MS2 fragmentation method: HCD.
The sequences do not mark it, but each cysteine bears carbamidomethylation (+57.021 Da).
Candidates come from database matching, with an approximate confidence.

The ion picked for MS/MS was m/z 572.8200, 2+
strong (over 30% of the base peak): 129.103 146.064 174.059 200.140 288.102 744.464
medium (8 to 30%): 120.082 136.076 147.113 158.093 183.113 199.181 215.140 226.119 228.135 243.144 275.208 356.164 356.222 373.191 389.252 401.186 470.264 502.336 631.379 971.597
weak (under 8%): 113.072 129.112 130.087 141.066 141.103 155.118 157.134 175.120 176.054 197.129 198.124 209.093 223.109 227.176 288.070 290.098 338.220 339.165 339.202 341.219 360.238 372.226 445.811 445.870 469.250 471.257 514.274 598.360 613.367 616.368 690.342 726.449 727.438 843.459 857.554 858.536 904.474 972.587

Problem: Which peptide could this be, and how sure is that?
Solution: (ac)-MNILEINKK
Certainty: 90%

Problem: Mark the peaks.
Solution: 147.113: y1+ | 275.208: y2+ | 389.252: y3+ | 502.336: y4+ | 631.379: y5+ | 744.464: y6+ | 857.554: y7+ | 971.597: y8+ | 174.059: b1+ | 288.102: b2+ | 401.186: b3+ | 514.274: b4+ | 129.103: y1-H2O+ | 130.087: y1-NH3+ | 372.226: y3-NH3+ | 613.367: y5-H2O+ | 726.449: y6-H2O+ | 727.438: y6-NH3+ | 146.064: a1+ | 373.191: a3+ | 199.181: internal-IL-CO | 200.140: internal-NI-CO | 227.176: internal-IL | 228.135: internal-NI | 243.144: internal-NK | 341.219: internal-NIL | 356.222: internal-ILE | 470.264: internal-NILE

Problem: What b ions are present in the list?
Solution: b1, b2, b3 and b4.